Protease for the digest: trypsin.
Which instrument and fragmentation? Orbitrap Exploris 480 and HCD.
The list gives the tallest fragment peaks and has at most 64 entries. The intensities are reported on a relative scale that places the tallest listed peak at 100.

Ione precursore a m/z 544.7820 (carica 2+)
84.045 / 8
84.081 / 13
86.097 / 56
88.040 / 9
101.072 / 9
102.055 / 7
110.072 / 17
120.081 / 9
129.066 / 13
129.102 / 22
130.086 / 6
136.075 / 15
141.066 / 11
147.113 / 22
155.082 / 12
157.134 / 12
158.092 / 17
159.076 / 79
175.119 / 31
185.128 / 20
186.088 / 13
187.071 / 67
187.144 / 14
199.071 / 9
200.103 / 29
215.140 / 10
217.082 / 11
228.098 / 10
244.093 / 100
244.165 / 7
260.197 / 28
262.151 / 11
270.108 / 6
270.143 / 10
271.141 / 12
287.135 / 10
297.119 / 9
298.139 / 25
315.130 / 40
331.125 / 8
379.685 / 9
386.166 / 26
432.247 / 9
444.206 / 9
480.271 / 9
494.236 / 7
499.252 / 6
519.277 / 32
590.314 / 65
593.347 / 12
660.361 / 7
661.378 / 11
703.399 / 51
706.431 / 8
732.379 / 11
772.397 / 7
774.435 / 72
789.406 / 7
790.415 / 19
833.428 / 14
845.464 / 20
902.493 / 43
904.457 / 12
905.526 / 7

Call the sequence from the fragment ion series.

Neutral mass 1087.549 Da (precursor m/z 544.7820, 2+).

The y series goes from the C-terminus, and its starting value is water plus a proton (19.018):
y1 147.113: +128.095 = K
y2 260.197: +113.084 = L/I
y4 432.247: +172.050 = possibly D + G
y5 519.277: +87.030 = S
y6 590.314: +71.037 = A
y7 703.399: +113.085 = L/I
y8 774.435: +71.036 = A
y? 902.493: +128.058 = possibly Q, or A + G
Subtract the last y ion from the whole peptide (MH+): 186.06 = possibly W, or A + D, or E + G

b ions, from the N-terminus, starting at a proton (1.007):
b? 187.071: +186.064 = possibly W, or A + D, or E + G
b? 244.093: +57.022 = G
b? 315.130: +71.037 = A
b? 386.166: +71.036 = A
b? 499.252: +113.086 = L/I

Reading, N- to C-terminus: {186.064}GAALAS{172.050}LK (unresolved stretches are given as masses). I and L are not distinguished.

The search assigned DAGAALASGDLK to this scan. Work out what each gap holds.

Gap 186.064 -> DA (186.064)
Gap 172.050 -> GD (172.048)
The peptide's calculated mass is 1087.551 Da.

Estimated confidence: very strong, 99%
Explained peaks: immonium K-NH3 84.081; immonium L/I 86.097; a1 88.040; int(AG-CO) 101.072; int(AG) 129.066; y1-H2O 129.102; y1-NH3 130.086; y1 147.113; int(AL-CO) 157.134; a2 159.076; int(AL) 185.128; b2 187.071; int(AGA) 200.103; b3 244.093; y2 260.197; int(AGAA) 271.141; a4 287.135; b4-H2O 297.119; b4 315.130; int(ASGD) 331.125; b5 386.166; y4 432.247; b6 499.252; y5 519.277; y6 590.314; y7 703.399; y8 774.435; y10 902.493